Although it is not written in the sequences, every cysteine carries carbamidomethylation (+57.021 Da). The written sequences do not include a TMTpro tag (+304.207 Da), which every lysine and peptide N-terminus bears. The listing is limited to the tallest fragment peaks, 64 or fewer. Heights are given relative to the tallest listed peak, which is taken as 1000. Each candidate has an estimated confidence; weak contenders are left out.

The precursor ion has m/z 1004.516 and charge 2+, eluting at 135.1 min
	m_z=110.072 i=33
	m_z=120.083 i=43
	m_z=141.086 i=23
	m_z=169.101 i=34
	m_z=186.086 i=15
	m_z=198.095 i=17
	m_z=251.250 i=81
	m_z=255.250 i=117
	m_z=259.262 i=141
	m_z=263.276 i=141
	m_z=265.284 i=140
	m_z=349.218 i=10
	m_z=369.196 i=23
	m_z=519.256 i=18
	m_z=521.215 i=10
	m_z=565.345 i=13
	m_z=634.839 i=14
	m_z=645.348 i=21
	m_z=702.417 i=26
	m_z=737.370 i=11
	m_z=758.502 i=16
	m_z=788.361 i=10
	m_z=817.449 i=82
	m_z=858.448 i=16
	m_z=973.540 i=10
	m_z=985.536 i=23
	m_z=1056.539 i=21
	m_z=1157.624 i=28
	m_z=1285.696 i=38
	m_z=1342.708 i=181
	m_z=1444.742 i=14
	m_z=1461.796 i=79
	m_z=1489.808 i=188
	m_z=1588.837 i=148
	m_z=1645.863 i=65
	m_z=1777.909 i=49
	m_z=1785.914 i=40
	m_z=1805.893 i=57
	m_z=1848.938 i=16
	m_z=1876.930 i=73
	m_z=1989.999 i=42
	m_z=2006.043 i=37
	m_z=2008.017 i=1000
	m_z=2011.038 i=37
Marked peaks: y5 = 519.256, b3 +FLH = 702.417, b4 +D = 817.449, b6 +PA = 985.536, b8 +AT = 1157.624, b9 +Q = 1285.696, b10 +G = 1342.708, b12 +FV = 1588.837, b13 +G = 1645.863, b14 +C = 1805.893, b15 +A = 1876.930, b9-NH3^2 = 634.839, a15 = 1848.938, prec = 2008.017, imm(H) = 110.072, imm(F) = 120.083
Putative peptide: FLHDPAATQGFVGCAL (prob. 99%)
PTMs: only the fixed ones
Calculated monoisotopic mass: 2007.0209 Da
Share of listed intensity explained: 58%
Bonds covered: 11 of 15
Precursor neutral mass: 2007.017 Da
Termini: one end was not made by the enzyme
Order not shown by the fragments: F1-H3, P5-A6, A7-T8

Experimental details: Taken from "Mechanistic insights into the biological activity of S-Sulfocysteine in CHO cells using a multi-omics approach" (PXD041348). In terms of species, the sample is from Cricetulus griseus. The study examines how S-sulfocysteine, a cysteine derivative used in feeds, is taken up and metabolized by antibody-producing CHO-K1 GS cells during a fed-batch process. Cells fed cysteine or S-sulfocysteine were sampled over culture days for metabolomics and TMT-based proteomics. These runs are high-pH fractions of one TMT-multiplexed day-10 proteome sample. The sample: run type: fraction series; strain: CHO-K1 GS; material: cells; extract: tryptic peptides, high pH reversed-phase fraction; fraction: fraction 3. The digesting enzyme was trypsin. Instrument for these spectra: timsTOF Pro.